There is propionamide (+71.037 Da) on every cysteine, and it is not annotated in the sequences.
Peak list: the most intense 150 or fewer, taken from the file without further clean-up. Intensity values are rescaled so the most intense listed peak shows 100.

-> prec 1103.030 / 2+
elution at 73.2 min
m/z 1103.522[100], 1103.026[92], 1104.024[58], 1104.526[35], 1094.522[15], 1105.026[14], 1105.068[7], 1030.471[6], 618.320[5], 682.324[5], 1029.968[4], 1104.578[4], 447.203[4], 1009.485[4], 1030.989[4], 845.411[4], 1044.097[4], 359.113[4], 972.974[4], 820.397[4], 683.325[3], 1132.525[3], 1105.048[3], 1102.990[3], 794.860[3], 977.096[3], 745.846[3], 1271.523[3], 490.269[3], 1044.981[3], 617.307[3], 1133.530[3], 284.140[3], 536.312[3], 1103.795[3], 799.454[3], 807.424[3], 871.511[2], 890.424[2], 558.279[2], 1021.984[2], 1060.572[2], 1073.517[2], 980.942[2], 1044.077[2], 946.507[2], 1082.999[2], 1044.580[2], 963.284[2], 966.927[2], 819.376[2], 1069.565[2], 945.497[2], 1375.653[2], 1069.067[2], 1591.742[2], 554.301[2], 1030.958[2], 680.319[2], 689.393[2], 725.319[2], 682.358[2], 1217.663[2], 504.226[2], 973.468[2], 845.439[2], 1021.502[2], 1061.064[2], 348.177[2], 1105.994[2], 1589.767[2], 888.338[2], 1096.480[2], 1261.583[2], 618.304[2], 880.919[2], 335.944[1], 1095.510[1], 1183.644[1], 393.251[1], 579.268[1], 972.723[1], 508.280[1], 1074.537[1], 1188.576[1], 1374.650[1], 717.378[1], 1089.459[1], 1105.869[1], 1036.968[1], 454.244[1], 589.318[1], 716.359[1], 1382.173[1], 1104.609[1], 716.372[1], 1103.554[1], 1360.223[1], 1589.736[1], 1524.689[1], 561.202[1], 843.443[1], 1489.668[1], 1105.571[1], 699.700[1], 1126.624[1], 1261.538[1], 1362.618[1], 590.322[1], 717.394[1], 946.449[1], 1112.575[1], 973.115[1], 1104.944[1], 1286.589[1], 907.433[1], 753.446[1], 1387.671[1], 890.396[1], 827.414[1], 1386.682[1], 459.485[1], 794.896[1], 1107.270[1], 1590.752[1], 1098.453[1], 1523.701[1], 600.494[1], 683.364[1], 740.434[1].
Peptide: YPWGIVEVENQAHCDFVK, 99%
PTMs: only the fixed ones
Chemical formula: C101H145N25O29S
Calculated mass: 2204.0361 Da
Bonds covered: 15 of 17
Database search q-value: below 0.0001
Source protein: Septin-5 (SEPTIN5, Q99719)
Species: Homo sapiens
Precursor neutral mass: 2204.045 Da
Peptide ends: one end was not made by the enzyme
Stretches of unproven order: N10-Q11, F16-V17
Fragment annotation: 393.251 -> y_3; 447.203 -> b_3; 454.244 -> int(PWGI); 490.269 -> y_4-H2O; 504.226 -> b_4; 508.280 -> y_4; 589.318 -> a_5; 590.322 -> a_5 13C; 617.307 -> b_5; 682.324 -> y_5; 682.358 -> int(PWGIVE); 683.325 -> y_5 13C; 683.364 -> int(PWGIVE) 13C; 716.372 -> b_6; 794.860 -> y_13++; 819.376 -> y_6; 827.414 -> b_7-H2O; 845.411 -> b_7; 890.424 -> y_7; 972.974 -> y_16++; 973.468 -> y_16++ 13C; 1021.502 -> y_17++; 1029.968 -> b_17++; 1030.471 -> b_17++ 13C; 1073.517 -> b_9; 1094.522 -> prec-NH3++; 1103.026 -> prec++; 1103.522 -> prec++ 13C; 1104.024 -> prec++ 13C2; 1104.526 -> prec++ 13C3; 1132.525 -> y_9; 1133.530 -> y_9 13C; 1261.583 -> y_10; 1386.682 -> b_12; 1489.668 -> y_12; 1523.701 -> b_13

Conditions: Taxonomy: Homo sapiens. Sample details: material: cerebral cortex; clinical group: chronic traumatic encephalopathy; extract: sarkosyl-insoluble fraction. Proteins were proteolysed with trypsin. Acquisition was done on timsTOF Pro.